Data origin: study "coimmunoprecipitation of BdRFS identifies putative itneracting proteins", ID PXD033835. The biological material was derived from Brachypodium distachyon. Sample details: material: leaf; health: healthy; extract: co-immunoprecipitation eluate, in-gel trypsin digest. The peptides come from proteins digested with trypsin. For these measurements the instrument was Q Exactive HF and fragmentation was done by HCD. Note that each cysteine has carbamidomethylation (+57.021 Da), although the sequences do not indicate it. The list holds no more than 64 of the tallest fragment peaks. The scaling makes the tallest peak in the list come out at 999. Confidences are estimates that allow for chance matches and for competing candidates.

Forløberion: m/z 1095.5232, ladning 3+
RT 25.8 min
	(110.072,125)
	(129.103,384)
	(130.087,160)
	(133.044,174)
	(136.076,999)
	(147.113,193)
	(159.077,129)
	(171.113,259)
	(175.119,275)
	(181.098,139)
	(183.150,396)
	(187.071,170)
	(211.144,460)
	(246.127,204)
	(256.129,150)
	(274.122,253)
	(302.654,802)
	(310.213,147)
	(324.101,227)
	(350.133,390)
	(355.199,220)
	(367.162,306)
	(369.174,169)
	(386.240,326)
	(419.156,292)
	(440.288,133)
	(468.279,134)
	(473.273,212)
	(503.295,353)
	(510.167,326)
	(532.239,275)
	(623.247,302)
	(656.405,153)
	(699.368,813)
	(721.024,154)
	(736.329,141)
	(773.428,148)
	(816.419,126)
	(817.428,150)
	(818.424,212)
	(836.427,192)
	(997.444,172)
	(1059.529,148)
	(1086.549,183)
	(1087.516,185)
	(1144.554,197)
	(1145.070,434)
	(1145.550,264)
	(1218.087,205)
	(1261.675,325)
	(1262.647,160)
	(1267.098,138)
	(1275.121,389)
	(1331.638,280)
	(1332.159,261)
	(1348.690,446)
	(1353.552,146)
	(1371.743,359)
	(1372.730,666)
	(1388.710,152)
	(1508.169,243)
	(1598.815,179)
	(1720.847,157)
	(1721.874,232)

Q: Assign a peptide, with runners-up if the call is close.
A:
- DAYCLLNFGDSITTDHISPAGSIHPESPAAK, confident, 99%

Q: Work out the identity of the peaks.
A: 110.072 imm(H); 129.103 y1-18; 130.087 y1-17; 133.044 imm(C(cam)); 136.076 imm(Y); 147.113 y1; 159.077 a2; 187.071 b2; 246.127 internal CL-28; 256.129 internal SPA; 274.122 internal CL; 324.101 internal YC; 350.133 b3; 386.240 y4; 473.273 y5; 510.167 b4; 623.247 b5; 699.368 y7; 736.329 b6; 818.424 y8-18; 836.427 y8; 997.444 b8; 1087.516 b20-18^2+; 1144.554 y23^2+; 1218.087 y24^2+; 1261.675 y13; 1275.121 y25^2+; 1331.638 y26^2+; 1348.690 y14; 1598.815 y16

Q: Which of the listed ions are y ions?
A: y1, y4, y5, y7, y8, y13, y14, y16, y23, y24, y25 and y26.

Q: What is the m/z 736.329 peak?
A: m/z 736.329 is due to b6, that is, the first 6 residues (DAYCLL), charge 1+.